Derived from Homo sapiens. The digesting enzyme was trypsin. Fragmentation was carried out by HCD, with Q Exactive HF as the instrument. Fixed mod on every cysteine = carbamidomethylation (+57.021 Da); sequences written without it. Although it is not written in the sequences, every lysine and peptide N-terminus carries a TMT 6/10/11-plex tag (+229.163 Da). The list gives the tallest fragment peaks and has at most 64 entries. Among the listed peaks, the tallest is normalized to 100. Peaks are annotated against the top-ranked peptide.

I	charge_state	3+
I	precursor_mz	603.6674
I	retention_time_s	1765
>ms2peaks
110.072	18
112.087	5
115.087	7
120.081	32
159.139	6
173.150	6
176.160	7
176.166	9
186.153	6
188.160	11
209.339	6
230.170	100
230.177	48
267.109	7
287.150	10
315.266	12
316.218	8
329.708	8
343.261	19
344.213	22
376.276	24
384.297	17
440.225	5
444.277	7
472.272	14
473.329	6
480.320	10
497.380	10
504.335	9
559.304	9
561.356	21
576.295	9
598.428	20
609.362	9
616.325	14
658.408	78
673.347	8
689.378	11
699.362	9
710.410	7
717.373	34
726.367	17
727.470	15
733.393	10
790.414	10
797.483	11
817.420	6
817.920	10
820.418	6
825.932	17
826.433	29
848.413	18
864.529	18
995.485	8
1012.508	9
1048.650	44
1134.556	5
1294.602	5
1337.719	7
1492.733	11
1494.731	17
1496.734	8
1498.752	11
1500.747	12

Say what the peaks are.
| m/z | ion |
|---|---|
| 376.276 | y1 +K |
| 504.335 | y2 +Q |
| 561.356 | y3 +G |
| 658.408 | y4 +P |
| 329.708 | y4^2 |
| 1337.719 | y10 |
| 733.393 | y11^2 +Q |
| 344.213 | b1 +N |
| 472.272 | b2 +Q |
| 559.304 | b3 +S |
| 616.325 | b4 +G |
| 717.373 | b5 +T |
| 848.413 | b6 +M |
| 995.485 | b7 +F |
| 576.295 | b8^2 +R |
| 797.483 | y5-NH3 |
| 699.362 | b5-H2O |
| 1134.556 | b8-NH3 |
| 316.218 | a1 |
| 444.277 | a2 |
| 689.378 | a5 |
| 820.418 | a6 |
| 112.087 | imm R-NH3 |
| 120.081 | imm F |
| 230.170 | intact tag |

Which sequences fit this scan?
NQSGTMFRPGQK (confidence 99%)